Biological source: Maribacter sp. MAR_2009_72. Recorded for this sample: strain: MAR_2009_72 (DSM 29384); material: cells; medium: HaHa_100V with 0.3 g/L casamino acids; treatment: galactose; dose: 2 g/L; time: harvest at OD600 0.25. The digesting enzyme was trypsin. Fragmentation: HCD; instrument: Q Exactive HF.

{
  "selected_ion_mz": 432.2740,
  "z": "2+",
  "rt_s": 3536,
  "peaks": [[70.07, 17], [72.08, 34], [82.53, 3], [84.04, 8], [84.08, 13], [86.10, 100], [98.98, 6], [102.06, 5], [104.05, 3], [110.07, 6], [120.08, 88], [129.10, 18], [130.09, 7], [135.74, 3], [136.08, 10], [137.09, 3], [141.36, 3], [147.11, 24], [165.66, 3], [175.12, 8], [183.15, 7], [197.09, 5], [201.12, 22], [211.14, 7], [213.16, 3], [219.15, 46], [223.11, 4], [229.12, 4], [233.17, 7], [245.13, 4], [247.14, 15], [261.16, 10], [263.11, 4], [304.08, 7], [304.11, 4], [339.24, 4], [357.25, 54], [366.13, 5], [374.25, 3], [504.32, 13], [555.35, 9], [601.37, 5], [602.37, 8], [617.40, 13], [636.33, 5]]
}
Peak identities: 147.11 (y1 +K) | 357.25 (y3 +PI) | 504.32 (y4 +F) | 617.40 (y5 +I) | 247.14 (b2 +FV) | 129.10 (y1-H2O) | 130.09 (y1-NH3) | 339.24 (y3-H2O) | 219.15 (a2) | 183.15 (int(PI-CO)) | 211.14 (int(PI)) | 213.16 (int(VI)) | 233.17 (int(IF-CO)) | 245.13 (int(FP)) | 261.16 (int(IF)) | 70.07 (imm P) | 72.08 (imm V) | 84.08 (imm K-NH3) | 86.10 (imm L/I) | 120.08 (imm F)
Sequences that fit:
1. FVIFPIK, probable
Elemental formula: C46H70N8O8 | Monoisotopic mass: 862.5317 Da | Mass error: +2.1 ppm | Protein match: ribonucleoside-diphosphate reductase (SAMN05192540_1339, A0A1H4LKT8) | Residues: 16-22 | Stretches of unproven order: F1-V2, P5-I6